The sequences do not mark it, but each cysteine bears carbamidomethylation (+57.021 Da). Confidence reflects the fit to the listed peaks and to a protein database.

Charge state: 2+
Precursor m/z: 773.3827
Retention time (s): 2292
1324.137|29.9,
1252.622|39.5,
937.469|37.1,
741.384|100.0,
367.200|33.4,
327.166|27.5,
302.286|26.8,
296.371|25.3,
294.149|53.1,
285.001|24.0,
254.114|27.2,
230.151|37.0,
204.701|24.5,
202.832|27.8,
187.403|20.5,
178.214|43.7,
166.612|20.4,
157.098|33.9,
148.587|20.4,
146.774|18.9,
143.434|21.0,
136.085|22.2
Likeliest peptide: SPSLSHTINTVDM(ox)K
Estimated probability: 60%
Neutral mass: 1544.751 Da
Fragment annotation:
m/z 157.098: a2
m/z 230.151: y2-CH4SO
m/z 254.114: b3-H2O
m/z 294.149: y2
m/z 367.200: b4-H2O
m/z 741.384: p-CH4SO^2+
m/z 937.469: b9
m/z 1252.622: b12

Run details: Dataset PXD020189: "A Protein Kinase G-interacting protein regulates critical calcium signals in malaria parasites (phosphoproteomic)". The sample was sourced from Plasmodium berghei ANKA. Sample conditions: strain: ANKA. Proteins were subjected to digestion with trypsin. The data come from Orbitrap Fusion Lumos.